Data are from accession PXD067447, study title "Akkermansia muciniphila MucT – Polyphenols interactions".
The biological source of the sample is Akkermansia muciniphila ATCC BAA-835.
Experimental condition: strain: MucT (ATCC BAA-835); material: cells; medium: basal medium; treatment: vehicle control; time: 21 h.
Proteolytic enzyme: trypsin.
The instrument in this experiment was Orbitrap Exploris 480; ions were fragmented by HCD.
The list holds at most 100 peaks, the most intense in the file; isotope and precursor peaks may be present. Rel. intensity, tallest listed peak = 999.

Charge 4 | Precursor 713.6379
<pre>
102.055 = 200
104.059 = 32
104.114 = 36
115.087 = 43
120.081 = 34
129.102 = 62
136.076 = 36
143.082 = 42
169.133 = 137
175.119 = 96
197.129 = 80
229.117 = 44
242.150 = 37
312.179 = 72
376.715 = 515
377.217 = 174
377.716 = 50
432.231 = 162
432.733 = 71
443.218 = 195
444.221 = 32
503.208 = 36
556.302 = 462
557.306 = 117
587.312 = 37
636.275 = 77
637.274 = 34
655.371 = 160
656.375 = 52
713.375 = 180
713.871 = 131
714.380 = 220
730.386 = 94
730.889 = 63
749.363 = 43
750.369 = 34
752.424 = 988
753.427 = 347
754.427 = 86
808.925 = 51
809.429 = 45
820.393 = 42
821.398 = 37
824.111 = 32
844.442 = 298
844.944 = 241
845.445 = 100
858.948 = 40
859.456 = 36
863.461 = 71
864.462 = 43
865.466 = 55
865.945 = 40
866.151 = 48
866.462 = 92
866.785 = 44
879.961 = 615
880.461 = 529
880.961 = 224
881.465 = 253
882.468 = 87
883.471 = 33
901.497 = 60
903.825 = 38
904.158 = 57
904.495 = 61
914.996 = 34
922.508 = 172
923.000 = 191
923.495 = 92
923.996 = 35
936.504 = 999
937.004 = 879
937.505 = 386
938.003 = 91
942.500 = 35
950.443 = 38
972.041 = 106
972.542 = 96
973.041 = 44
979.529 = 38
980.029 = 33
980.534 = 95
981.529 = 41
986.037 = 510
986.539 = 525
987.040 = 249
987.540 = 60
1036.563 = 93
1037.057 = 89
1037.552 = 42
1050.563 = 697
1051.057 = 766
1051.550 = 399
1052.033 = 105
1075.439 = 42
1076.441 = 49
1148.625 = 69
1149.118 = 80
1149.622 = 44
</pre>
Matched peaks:
y1	175.119
y2	312.179
y3	443.218
y4	556.302
y5	655.371
y6	752.424
y6++	376.715
y8	980.534
y23+++	903.825
b2	143.082
b13++	730.386
b15++	844.442
b16++	879.961
b17++	936.504
b18++	986.037
b19++	1050.563
b21++	1148.625
y7-H2O	863.461
y7-H2O++	432.231
a2	115.087
PV-CO internal	169.133
PV internal	197.129
DI internal	229.117
LQ internal	242.150
Imm-E	102.055
Imm-Y	136.076
y6++ 13C	377.217
y6++ 13C2	377.716
y7-H2O++ 13C	432.733
y3 13C	444.221
y4 13C	557.306
y5 13C	656.375
b13++ 13C	730.889
y6 13C	753.427
y6 13C2	754.427
b15++ 13C	844.944
b15++ 13C2	845.445
y7-H2O 13C	864.462
b16++ 13C	880.461
b16++ 13C2	880.961
b16++ 13C3	881.465
y23+++ 13C	904.158
y23+++ 13C2	904.495
b17++ 13C	937.004
b17++ 13C2	937.505
b17++ 13C3	938.003
y8 13C	981.529
b18++ 13C	986.539
b18++ 13C2	987.040
b18++ 13C3	987.540
b19++ 13C	1051.057
b19++ 13C2	1051.550
b21++ 13C	1149.118
b21++ 13C2	1149.622
Interpretation: AALQGSYIVRREDIDAIVEPVLMHR (prob. 99%)
PTMs: none
Molecular formula: C125H207N37O37S
Mass error: +1.8 ppm
Intensity explained: 81%
Protein: ATPase associated with various cellular activities AAA_3 (Amuc_2119, B2UPQ0)
Residues: 285-309
Species: Akkermansia muciniphila
Precursor neutral mass: 2850.522 Da